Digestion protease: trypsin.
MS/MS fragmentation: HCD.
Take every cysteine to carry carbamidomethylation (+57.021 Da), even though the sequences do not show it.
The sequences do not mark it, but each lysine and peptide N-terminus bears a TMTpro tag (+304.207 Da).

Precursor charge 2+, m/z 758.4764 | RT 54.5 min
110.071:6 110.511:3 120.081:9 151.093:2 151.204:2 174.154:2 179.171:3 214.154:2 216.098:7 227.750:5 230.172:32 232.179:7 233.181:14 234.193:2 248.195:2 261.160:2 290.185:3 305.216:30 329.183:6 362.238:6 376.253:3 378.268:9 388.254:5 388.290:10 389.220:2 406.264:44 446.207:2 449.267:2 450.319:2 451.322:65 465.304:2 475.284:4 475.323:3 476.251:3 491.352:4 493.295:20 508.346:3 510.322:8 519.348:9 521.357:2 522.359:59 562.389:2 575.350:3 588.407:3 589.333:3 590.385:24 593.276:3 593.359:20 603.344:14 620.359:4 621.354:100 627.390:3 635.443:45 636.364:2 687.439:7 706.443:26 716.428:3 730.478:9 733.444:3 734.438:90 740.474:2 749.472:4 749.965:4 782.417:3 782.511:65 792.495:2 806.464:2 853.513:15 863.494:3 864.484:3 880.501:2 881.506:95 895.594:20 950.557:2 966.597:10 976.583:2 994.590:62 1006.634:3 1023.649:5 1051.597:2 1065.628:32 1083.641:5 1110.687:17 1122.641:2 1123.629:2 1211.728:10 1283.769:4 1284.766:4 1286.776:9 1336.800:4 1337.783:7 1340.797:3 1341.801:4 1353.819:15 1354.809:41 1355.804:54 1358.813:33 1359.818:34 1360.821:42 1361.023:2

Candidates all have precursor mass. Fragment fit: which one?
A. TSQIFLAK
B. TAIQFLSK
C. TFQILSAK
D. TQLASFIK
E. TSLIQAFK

Choice A (TSQIFLAK). The matched b and y ions number 14 for A, 5 for B, 6 for C, 4 for D and 6 for E.

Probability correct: 99%
Peak identities:
- 120.081: immonium F
- 216.098: int. SQ
- 261.160: int. IF
- 305.216: cleaved tag
- 329.183: int. SQI
- 378.268: a1
- 389.220: int. QIF
- 406.264: b1
- 451.322: y1
- 465.304: a2
- 475.284: b2-18
- 476.251: int. SQIF
- 493.295: b2
- 522.359: y2
- 593.359: a3
- 603.344: b3-18
- 621.354: b3
- 635.443: y3
- 706.443: a4
- 716.428: b4-18
- 734.438: b4
- 749.472: precursor-18^2
- 749.965: precursor-17^2
- 782.511: y4
- 853.513: a5
- 863.494: b5-18
- 864.484: b5-17
- 881.506: b5
- 895.594: y5
- 966.597: a6
- 976.583: b6-18
- 994.590: b6
- 1006.634: y6-17
- 1023.649: y6
- 1065.628: b7
- 1110.687: y7